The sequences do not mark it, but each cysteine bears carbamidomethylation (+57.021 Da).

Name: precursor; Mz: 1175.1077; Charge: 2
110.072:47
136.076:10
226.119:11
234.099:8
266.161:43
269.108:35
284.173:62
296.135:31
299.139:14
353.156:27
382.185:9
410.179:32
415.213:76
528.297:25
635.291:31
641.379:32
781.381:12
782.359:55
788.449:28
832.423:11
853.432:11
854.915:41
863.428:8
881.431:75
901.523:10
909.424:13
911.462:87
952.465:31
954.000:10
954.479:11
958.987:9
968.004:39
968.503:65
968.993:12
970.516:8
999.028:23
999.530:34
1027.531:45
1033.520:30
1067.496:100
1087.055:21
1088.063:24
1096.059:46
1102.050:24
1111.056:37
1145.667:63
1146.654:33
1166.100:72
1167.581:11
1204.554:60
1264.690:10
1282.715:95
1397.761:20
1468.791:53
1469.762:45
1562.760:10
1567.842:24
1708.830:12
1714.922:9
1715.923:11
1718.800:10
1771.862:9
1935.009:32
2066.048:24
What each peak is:
* 284.17 = y2
* 415.21 = y3
* 528.30 = y4
* 641.38 = y5
* 788.45 = y6
* 901.52 = y7
* 1145.67 = y9
* 1282.72 = y10
* 1397.76 = y11
* 1468.79 = y12
* 1567.84 = y13
* 1714.92 = y14
* 970.52 = y16++
* 999.03 = y17++
* 1027.53 = y18++
* 1096.06 = y19++
* 296.14 = b3
* 353.16 = b4
* 410.18 = b5
* 635.29 = b7
* 782.36 = b8
* 881.43 = b9
* 952.47 = b10
* 1067.50 = b11
* 1204.55 = b12
* 781.38 = b15++
* 1708.83 = b16
* 854.92 = b16++
* 911.46 = b17++
* 1935.01 = b18
* 968.00 = b18++
* 2066.05 = b19
* 1033.52 = b19++
* 1102.05 = b20++
* 266.16 = y2-H2O
* 1087.06 = y19-H2O++
* 863.43 = b9-H2O
* 958.99 = b18-H2O++
* 382.19 = a5
* 853.43 = a9
* 1166.10 = precursor-H2O++
* 226.12 = PQ internal
* 269.11 = MH internal
* 110.07 = Imm-H
* 968.50 = b18++ isotope
* 999.53 = y17++ isotope
* 1715.92 = y14 isotope
Best candidate: TGHGGPQFVADHPFLFLIMHK [99%]
Mods: none | Formula: C111H161N29O26S | Theoretical neutral mass: 2348.1888 Da | Precursor mass error: +5.1 ppm | Intensity explained: 86% | Backbone bonds with an ion: 17 of 20 | Protein: Plasminogen activator inhibitor 2 (SERPINB2, P05120) | Protein's organism: Homo sapiens | Neutral mass: 2348.201 Da

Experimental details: Sampled organism(s): Homo sapiens. Digestion enzyme: trypsin. Ions fragmented via HCD.